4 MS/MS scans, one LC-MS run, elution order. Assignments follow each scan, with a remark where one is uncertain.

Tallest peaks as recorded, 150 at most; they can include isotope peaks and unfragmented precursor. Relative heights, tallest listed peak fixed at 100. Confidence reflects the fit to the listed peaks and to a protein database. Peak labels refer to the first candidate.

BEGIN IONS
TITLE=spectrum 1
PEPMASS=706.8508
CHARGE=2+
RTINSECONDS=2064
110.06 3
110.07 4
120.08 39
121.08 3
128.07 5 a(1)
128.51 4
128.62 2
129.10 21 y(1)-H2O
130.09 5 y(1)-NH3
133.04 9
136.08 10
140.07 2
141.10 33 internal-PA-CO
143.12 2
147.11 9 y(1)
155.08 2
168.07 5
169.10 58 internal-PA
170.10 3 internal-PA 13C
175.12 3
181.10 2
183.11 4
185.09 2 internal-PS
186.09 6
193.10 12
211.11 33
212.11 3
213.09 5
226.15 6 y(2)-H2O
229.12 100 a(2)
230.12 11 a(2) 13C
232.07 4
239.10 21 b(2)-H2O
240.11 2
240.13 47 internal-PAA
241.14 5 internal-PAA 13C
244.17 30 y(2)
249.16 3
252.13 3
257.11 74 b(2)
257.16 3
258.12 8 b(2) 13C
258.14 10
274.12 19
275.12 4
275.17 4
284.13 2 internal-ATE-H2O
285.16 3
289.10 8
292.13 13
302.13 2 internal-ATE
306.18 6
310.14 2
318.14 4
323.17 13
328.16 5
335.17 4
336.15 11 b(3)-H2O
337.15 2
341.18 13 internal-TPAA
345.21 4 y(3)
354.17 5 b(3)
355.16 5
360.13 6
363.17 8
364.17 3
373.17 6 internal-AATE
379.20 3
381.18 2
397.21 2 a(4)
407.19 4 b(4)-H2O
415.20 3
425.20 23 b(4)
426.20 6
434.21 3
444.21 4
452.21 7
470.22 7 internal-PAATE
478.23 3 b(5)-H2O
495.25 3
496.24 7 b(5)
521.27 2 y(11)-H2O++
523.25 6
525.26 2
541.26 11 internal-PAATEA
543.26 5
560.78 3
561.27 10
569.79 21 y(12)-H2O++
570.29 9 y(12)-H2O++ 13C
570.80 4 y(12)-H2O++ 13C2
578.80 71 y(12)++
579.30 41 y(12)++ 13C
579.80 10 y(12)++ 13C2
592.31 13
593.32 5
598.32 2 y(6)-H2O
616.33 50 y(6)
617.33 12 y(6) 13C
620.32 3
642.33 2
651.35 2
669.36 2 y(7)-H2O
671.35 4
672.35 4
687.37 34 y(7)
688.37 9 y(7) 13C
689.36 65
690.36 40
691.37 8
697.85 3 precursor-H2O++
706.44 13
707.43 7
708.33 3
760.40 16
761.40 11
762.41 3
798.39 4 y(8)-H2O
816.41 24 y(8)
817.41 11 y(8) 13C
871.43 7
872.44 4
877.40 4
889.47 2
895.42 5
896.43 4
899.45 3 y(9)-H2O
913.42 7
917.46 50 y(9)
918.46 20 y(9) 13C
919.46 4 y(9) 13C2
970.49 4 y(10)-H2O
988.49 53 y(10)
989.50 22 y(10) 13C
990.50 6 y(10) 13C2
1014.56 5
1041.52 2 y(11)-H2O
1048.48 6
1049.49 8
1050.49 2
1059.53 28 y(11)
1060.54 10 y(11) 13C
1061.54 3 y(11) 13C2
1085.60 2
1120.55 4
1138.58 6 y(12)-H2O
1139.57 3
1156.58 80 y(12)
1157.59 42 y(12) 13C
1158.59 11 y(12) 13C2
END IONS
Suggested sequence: [Delta:H(2)C(2)]-ETPAATEAPSSTPK, favoured, 80%

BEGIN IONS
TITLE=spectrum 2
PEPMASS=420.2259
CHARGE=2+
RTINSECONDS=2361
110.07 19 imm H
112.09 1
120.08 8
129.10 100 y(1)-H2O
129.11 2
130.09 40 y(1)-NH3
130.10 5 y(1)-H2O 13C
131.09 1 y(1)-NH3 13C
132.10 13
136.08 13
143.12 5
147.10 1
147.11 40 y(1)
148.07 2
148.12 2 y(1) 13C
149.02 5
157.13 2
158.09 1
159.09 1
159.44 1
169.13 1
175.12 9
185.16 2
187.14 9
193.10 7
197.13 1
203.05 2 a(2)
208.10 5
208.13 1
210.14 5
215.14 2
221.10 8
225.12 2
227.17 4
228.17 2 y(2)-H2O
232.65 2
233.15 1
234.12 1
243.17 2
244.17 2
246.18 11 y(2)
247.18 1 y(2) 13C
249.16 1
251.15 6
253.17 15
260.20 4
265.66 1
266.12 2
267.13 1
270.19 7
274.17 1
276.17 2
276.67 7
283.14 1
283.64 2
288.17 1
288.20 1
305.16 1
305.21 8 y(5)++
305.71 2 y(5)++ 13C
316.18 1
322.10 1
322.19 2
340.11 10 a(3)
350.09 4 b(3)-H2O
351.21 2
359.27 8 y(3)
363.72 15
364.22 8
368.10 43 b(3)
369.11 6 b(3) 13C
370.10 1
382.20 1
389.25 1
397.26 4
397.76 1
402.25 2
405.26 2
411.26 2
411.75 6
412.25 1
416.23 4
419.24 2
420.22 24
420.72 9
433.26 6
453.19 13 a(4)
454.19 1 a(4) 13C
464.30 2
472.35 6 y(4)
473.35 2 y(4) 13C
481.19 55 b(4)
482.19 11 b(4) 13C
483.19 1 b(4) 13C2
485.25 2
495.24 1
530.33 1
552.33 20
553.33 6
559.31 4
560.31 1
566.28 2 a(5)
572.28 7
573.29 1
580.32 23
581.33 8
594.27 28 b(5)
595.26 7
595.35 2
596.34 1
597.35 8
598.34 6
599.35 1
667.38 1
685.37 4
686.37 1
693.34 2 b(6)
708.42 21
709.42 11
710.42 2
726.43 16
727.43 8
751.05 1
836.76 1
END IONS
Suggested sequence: C[Pyro-carbamidomethyl]SHLLVK, favoured, 70%

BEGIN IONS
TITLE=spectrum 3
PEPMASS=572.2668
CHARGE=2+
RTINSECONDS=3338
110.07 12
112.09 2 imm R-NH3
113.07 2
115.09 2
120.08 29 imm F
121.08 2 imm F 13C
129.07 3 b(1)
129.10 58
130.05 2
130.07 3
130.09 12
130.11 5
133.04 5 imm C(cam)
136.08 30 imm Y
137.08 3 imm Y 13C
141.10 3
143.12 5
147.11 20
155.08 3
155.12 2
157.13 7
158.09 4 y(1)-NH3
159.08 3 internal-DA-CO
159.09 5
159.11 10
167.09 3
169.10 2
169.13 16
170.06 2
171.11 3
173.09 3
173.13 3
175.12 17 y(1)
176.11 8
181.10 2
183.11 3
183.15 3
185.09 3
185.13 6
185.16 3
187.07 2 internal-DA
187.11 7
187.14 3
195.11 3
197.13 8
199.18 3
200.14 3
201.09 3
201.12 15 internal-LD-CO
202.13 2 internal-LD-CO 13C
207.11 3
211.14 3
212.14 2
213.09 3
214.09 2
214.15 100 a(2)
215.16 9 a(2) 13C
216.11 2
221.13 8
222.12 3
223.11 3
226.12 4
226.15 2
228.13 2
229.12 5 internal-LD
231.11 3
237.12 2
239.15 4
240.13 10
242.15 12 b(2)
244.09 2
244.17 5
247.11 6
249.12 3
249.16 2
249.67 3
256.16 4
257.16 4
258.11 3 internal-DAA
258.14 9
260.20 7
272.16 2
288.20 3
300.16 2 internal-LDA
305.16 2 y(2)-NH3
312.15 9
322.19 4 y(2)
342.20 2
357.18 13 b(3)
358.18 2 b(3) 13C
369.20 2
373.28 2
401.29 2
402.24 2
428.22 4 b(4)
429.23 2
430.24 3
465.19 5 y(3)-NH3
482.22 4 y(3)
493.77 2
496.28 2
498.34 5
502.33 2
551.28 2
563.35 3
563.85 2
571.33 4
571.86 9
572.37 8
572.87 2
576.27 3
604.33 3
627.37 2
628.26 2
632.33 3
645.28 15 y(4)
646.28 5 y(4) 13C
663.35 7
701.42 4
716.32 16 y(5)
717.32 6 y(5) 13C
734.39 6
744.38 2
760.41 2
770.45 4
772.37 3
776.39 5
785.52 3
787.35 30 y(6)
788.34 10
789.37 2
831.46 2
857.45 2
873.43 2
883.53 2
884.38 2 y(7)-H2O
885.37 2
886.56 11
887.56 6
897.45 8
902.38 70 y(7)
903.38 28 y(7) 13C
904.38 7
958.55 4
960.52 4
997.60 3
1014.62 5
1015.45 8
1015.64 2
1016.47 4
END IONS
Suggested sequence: [Carbamidomethyl]-ALDAAYC[Carbamidomethyl]FR, probable, 85%
Monoisotopic mass: 1142.5179 Da

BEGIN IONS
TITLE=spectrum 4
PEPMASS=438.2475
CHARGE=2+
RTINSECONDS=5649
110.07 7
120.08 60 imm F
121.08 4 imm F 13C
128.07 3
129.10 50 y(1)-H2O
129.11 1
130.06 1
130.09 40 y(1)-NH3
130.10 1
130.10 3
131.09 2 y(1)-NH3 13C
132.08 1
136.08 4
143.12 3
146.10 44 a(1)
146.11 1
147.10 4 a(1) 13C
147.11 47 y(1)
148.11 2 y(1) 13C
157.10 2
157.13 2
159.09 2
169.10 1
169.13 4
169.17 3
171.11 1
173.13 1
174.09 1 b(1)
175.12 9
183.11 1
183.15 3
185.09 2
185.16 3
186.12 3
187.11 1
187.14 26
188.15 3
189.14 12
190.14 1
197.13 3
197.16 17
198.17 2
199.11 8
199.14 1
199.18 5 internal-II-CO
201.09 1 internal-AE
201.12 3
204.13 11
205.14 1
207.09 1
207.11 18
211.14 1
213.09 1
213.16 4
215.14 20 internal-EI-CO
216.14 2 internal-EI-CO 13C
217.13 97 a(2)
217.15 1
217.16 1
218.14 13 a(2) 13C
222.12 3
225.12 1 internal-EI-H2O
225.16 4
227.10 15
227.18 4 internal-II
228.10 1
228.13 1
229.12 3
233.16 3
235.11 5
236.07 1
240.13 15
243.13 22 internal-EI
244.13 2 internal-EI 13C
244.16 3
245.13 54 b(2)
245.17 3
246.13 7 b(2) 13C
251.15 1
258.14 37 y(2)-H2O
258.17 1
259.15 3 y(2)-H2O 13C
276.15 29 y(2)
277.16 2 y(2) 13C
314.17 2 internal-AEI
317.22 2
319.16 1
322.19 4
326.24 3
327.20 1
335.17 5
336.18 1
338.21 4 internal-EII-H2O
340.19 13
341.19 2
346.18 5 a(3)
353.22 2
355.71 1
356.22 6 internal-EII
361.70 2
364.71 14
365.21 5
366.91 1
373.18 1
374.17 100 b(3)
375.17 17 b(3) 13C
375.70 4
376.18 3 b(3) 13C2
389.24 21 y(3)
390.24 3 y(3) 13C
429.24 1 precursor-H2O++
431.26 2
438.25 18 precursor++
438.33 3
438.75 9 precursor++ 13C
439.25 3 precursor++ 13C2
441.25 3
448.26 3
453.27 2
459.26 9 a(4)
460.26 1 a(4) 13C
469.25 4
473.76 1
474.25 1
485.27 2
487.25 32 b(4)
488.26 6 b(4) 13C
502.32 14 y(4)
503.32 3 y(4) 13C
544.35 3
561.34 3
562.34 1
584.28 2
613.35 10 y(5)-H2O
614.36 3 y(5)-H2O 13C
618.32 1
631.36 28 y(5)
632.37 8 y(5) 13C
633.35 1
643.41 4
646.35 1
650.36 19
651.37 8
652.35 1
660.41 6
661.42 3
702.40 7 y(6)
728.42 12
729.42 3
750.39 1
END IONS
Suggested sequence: [Delta:H(2)C(2)]-FAEIIEK, probable, 85%
Monoisotopic mass: 874.4800 Da

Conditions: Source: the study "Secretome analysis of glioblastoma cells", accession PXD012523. Source species: Homo sapiens. The study asks which proteins glioblastoma cells secrete under hypoxia in a PERK-dependent way. Conditioned serum-free media from LN308 cells were collected after 72 h under hypoxia or normoxia, with or without the PERK inhibitor GSK2606414, and analysed by label-free shotgun proteomics. The sample: strain: LN308 glioblastoma cell line; material: conditioned medium (secretome); medium: serum-free DMEM; extract: ethanol-precipitated proteins, tryptic digest. The digesting enzyme was trypsin. The fragmentation method was HCD, and the measurements were made on Q Exactive.